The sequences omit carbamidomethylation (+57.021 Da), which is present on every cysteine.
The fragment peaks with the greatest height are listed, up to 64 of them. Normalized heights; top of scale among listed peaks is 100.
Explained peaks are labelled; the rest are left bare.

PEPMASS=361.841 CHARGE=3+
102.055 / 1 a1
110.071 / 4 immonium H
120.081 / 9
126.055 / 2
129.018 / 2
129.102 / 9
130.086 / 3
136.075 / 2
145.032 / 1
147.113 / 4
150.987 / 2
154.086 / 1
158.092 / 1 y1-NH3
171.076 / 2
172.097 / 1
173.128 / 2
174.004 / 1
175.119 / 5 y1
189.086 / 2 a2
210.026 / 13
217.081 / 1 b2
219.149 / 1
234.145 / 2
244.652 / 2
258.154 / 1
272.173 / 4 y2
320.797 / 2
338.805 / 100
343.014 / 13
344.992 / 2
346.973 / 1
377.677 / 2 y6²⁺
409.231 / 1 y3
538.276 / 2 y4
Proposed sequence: ESLSEEHPR (prob. 0.90)
Monoisotopic mass: 1082.4993 Da
Intensity explained: 12%
Backbone bonds with an ion: 6 of 8
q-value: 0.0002
Observed mass: 1082.501 Da

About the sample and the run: Proteins were cut into peptides with trypsin. The data come from Orbitrap Fusion. Fragment m/z values are singly charged equivalents where a charge could be assigned, and as recorded otherwise.